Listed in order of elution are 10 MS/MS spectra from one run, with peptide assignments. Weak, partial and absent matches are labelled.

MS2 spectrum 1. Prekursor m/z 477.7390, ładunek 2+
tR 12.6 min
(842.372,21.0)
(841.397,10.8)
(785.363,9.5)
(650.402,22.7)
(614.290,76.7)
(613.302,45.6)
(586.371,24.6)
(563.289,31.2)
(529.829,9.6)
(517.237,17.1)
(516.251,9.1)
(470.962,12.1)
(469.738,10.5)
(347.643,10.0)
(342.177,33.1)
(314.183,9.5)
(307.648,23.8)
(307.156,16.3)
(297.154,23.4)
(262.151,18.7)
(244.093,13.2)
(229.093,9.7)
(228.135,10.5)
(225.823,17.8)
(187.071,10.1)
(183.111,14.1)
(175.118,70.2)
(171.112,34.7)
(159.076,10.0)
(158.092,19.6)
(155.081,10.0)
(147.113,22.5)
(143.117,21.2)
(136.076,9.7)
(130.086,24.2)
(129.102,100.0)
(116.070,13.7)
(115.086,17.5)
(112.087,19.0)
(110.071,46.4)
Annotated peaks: {"y1": 175.118, "y2": 262.151, "y5": 516.251, "y6": 613.302, "y6 2+": 307.156, "y9": 841.397, "b2": 171.112, "b3": 228.135, "b4": 342.177, "y1-NH3": 158.092, "a2": 143.117, "a4": 314.183, "int(GGN)": 229.093, "imm(R-NH3)": 112.087}
Rank 1: LGGNPGT[Dehydrated]NSR
Chance of being right: 0.75
Other contenders: LGGNPGTNS[Dehydrated]R - 0.10; something unlisted - 0.15
The doubt is over which residue is modified.

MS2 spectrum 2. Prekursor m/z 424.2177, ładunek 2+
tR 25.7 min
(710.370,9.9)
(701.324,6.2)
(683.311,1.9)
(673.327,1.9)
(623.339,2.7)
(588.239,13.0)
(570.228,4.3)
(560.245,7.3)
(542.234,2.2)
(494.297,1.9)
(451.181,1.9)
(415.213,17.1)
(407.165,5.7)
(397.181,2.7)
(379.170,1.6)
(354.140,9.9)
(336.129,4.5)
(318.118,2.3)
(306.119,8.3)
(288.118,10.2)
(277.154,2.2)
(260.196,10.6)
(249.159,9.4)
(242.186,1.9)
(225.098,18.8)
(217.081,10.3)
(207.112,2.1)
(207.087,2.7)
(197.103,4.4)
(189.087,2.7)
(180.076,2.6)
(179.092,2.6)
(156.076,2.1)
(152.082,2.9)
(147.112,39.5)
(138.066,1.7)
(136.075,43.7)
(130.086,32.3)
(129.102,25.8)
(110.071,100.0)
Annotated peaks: {"y1": 147.112, "y2": 260.196, "y4": 494.297, "y5": 623.339, "y6": 710.370, "b2": 225.098, "b3": 354.140, "b5": 588.239, "b6": 701.324, "y1-H2O": 129.102, "y1-NH3": 130.086, "y2-H2O": 242.186, "b2-H2O": 207.087, "b3-H2O": 336.129, "b4-H2O": 407.165, "b5-H2O": 570.228, "b6-H2O": 683.311, "a2": 197.103, "a5": 560.245, "a6": 673.327, "parent-H2O 2+": 415.213, "int(SE-CO)": 189.087, "int(SE)": 217.081, "int(YL-CO)": 249.159, "int(YL)": 277.154, "int(SEA)": 288.118, "int(SEAY)": 451.181, "imm(H)": 110.071, "imm(Y)": 136.075}
Rank 1: HSEAYLK
Chance of being right: 0.98
Matched intensity: 93% | Residues whose order the peaks leave open: A4-Y5

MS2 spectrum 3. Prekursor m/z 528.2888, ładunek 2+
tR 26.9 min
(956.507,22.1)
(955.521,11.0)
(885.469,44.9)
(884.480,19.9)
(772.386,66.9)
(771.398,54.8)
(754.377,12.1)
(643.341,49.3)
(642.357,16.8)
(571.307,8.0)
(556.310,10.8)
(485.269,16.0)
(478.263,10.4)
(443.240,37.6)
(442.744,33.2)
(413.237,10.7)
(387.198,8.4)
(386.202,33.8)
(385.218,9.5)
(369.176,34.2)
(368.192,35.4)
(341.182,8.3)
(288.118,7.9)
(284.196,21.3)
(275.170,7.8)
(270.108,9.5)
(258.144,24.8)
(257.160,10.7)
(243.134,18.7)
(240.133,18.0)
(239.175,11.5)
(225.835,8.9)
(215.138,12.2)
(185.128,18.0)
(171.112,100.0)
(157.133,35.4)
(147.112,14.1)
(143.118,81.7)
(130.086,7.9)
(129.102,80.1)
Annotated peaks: {"y1": 147.112, "y2": 275.170, "y3": 386.202, "y4": 485.269, "y5": 556.310, "y6": 643.341, "y7": 772.386, "y8": 885.469, "y8 2+": 443.240, "y9": 956.507, "b2": 171.112, "b3": 284.196, "b4": 413.237, "b6": 571.307, "y1-H2O": 129.102, "y1-NH3": 130.086, "y2-H2O": 257.160, "y2-NH3": 258.144, "y3-H2O": 368.192, "y3-NH3": 369.176, "y7-H2O": 754.377, "a2": 143.118, "int(AI-CO)": 157.133, "int(AI)": 185.128, "int(IE-CO)": 215.138, "int(IE)": 243.134, "int(ESA-H2O)": 270.108, "int(ESA)": 288.118}
Rank 1: VAIESAVQ[Ammonia-loss]QK
Chance of being right: 0.70
Other contenders: VAIESAVQQ[Ammonia-loss]K - 0.05; something unlisted - 0.25
The doubt is over which residue is modified.

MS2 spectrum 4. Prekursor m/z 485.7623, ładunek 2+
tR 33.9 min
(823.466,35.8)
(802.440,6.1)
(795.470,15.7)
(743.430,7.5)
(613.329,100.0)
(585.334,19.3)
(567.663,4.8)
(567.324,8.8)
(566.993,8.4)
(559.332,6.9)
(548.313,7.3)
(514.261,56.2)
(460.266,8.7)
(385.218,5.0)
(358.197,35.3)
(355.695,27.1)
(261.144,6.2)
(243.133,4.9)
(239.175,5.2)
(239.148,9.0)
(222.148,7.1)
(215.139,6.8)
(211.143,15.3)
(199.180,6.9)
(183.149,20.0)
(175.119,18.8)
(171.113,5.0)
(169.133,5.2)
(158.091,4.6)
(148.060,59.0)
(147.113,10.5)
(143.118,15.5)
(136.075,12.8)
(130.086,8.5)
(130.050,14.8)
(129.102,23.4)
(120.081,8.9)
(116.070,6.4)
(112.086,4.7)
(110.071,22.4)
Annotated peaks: {"y1": 148.060, "y2": 261.144, "y3": 358.197, "b3": 385.218, "b4": 514.261, "b5": 613.329, "b6 2+": 355.695, "b7": 823.466, "y1-H2O": 130.050, "y2-H2O": 243.133, "b2-NH3": 239.148, "a5": 585.334, "a7": 795.470, "int(PL-CO)": 183.149, "int(PL)": 211.143, "imm(R-NH3)": 112.086}
Rank 1: VREEVPLE
Chance of being right: 0.99
Matched intensity: 65% | Residues whose order the peaks leave open: V1-E3

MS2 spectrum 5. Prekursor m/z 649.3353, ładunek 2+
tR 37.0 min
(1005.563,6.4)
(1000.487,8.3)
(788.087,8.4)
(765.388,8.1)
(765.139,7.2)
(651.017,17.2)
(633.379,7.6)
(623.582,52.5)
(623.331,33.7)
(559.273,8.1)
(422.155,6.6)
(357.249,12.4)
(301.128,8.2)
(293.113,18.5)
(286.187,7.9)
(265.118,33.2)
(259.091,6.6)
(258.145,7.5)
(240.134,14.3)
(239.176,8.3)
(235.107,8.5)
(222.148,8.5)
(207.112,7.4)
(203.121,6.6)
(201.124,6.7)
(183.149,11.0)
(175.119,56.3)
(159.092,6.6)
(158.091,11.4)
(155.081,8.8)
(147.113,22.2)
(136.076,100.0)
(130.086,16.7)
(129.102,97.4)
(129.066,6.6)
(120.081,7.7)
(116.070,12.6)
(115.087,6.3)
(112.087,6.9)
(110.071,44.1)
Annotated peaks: {"y1": 147.113, "y3": 357.249, "y8": 1005.563, "b2": 293.113, "b3": 422.155, "y1-H2O": 129.102, "y1-NH3": 130.086, "a2": 265.118, "imm(Y)": 136.076}
Rank 1: YEEYVEKPLK
Chance of being right: 0.55
Other contenders: something unlisted - 0.45

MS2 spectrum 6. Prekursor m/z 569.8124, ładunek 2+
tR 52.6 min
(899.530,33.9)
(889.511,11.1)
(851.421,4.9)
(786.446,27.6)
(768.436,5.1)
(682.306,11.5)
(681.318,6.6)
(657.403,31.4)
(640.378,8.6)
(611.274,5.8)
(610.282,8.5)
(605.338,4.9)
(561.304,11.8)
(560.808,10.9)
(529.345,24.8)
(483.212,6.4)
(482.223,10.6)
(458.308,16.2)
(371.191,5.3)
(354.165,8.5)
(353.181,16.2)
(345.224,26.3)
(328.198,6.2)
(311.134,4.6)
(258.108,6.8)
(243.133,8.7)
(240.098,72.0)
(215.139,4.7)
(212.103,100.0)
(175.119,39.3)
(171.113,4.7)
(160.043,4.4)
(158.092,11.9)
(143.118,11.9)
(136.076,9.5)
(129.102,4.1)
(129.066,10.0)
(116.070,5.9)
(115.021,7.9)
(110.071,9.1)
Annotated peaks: {"y1": 175.119, "y3": 345.224, "y4": 458.308, "y5": 529.345, "y6": 657.403, "y7": 786.446, "y8": 899.530, "b2": 240.098, "b3": 353.181, "b4": 482.223, "b5": 610.282, "b6": 681.318, "b8": 851.421, "y1-NH3": 158.092, "y3-NH3": 328.198, "y6-NH3": 640.378, "y7-H2O": 768.436, "a2": 212.103, "parent-H2O 2+": 560.808, "parent-NH3 2+": 561.304, "int(LG-CO)": 143.118, "int(LG)": 171.113, "int(LE-CO)": 215.139, "int(LE)": 243.133, "int(EQ)": 258.108, "int(E[Dehydrated]LE)": 354.165, "int(LEQ)": 371.191}
Rank 1: QE[Dehydrated]LEQALGIR
Chance of being right: 0.80
Other contenders: QELE[Dehydrated]QALGIR - 0.05
The doubt is over which residue is modified.

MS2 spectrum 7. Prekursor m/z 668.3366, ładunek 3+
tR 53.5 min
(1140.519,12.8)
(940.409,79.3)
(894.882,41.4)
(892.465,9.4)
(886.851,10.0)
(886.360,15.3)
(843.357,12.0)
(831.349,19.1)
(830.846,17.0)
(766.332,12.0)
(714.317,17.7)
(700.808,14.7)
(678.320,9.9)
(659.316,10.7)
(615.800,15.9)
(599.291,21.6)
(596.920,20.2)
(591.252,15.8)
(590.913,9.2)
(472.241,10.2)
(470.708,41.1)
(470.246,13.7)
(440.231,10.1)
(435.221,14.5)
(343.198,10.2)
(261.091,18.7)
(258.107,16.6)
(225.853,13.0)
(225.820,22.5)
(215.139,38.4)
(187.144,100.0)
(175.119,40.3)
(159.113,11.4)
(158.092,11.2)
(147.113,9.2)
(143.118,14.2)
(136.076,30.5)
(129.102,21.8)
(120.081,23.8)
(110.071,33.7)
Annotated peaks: {"y1": 147.113, "y5": 678.320, "y7": 892.465, "b6 2+": 435.221, "y1-H2O": 129.102, "imm(H)": 110.071, "imm(F)": 120.081}
Rank 1: LRH[Carbamidomethyl]FEELETIMDREK
Chance of being right: 0.20
Other contenders: LRHFE[Carbamidomethyl]ELETIMDREK - 0.05; LRHFEE[Carbamidomethyl]LETIMDREK - 0.05; something unlisted - 0.70
The doubt is over which residue is modified.

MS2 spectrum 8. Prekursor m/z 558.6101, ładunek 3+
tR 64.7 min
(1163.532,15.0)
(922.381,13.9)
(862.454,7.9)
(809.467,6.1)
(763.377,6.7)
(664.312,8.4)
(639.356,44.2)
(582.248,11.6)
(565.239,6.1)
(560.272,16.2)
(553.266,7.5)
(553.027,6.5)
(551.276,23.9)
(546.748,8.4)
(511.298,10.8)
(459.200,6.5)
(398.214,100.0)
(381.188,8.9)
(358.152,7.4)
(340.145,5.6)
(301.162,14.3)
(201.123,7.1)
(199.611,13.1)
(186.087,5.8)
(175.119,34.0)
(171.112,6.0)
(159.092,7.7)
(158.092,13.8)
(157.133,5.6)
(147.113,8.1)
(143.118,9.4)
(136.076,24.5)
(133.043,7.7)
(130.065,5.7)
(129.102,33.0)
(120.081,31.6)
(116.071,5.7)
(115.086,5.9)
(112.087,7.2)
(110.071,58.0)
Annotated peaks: {"y1": 175.119, "y3": 301.162, "y4": 398.214, "y4 2+": 199.611, "y5": 511.298, "y7": 639.356, "y9": 809.467, "b3": 358.152, "b4": 459.200, "b8": 922.381, "b10 2+": 546.748, "b11": 1163.532, "y1-NH3": 158.092, "y4-NH3": 381.188, "b3-H2O": 340.145, "int(GL-CO)": 143.118, "int(GL)": 171.112, "imm(H)": 110.071, "imm(R-NH3)": 112.087, "imm(F)": 120.081, "imm(C(cam))": 133.043, "imm(Y)": 136.076}
Rank 1: GYHTFC[Carbamidomethyl]VGLGAIPS[Dehydrated]GR
Chance of being right: 0.85
Other contenders: something unlisted - 0.15
Matched intensity: 71% | Residues whose order the peaks leave open: G1-H3, F5-V7, S14-G15

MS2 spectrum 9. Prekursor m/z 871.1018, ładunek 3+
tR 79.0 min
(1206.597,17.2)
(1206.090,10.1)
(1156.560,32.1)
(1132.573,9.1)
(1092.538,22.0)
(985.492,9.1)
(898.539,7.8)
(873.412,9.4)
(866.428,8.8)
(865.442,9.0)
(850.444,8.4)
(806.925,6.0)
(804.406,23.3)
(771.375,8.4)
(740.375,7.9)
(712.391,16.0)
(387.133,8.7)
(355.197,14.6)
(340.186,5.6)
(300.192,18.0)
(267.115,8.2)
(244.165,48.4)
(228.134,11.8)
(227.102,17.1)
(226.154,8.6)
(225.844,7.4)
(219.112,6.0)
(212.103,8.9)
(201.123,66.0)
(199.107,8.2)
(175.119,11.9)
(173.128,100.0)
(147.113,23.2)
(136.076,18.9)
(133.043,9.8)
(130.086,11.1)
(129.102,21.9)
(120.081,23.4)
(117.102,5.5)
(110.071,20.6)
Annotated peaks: {"y1": 147.113, "y2": 244.165, "y6": 712.391, "y8": 985.492, "y9": 1132.573, "y13 2+": 806.925, "y14 2+": 850.444, "y18 2+": 1092.538, "y19 2+": 1156.560, "y19 3+": 771.375, "y20 2+": 1206.090, "b2": 201.123, "b3": 300.192, "b13 2+": 740.375, "y1-H2O": 129.102, "y1-NH3": 130.086, "y2-H2O": 226.154, "y3-H2O": 355.197, "a2": 173.128, "parent-NH3 3+": 865.442, "int(PE-CO)": 199.107, "int(PN)": 212.103, "int(PE)": 227.102, "int(VQ)": 228.134, "int(PEI)": 340.186, "int(C[Carbamidomethyl]PE)": 387.133, "imm(F)": 120.081, "imm(C(cam))": 133.043, "y20 2+ iso1": 1206.597}
Rank 1: SLVQN[Ammonia-loss]NC[Carbamidomethyl]LSRPNIFLC[Carbamidomethyl]PEIEPK
Chance of being right: 0.20
Other contenders: SLVQNN[Ammonia-loss]C[Carbamidomethyl]LSRPNIFLC[Carbamidomethyl]PEIEPK - 0.20; something unlisted - 0.60
The doubt is over which residue is modified.

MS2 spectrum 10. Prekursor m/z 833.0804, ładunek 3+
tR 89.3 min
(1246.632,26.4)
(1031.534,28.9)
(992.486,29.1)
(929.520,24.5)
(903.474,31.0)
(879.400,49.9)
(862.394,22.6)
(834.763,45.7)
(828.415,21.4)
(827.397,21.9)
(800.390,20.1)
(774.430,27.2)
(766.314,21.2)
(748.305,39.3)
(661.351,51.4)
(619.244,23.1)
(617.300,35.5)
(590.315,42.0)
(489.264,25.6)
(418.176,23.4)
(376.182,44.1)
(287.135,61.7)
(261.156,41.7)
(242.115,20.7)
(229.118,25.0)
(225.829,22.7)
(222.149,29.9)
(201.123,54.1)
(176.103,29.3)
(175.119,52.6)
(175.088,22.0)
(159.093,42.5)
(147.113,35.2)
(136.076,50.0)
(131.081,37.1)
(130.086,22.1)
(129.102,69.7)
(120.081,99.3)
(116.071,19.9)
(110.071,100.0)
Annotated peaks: {"y1": 147.113, "y2": 261.156, "y2 2+": 131.081, "y3": 376.182, "y4": 489.264, "y5": 590.315, "y6": 661.351, "y7": 774.430, "y8": 903.474, "y9": 1031.534, "y11": 1246.632, "b2": 287.135, "b3": 418.176, "b5": 619.244, "b6": 766.314, "b7": 879.400, "b8": 992.486, "y1-H2O": 129.102, "y1-NH3": 130.086, "b6-H2O": 748.305, "parent-NH3 3+": 827.397, "int(LS)": 201.123, "int(LD)": 229.118, "imm(F)": 120.081}
Rank 1: [Carbamidomethyl]-TQMNSFLLSTASQQEIATLDNK
Chance of being right: 0.65
Other contenders: something unlisted - 0.35

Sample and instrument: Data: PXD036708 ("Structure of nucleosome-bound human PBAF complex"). Sample: Homo sapiens. Sample details: strain: Expi293F; material: purified recombinant PBAF complex bound to acetylated nucleosome; treatment: DSS cross-linking with ADP-BeF3. Peptides were generated by digestion with trypsin. The spectra come from Q Exactive, and fragmentation was by HCD.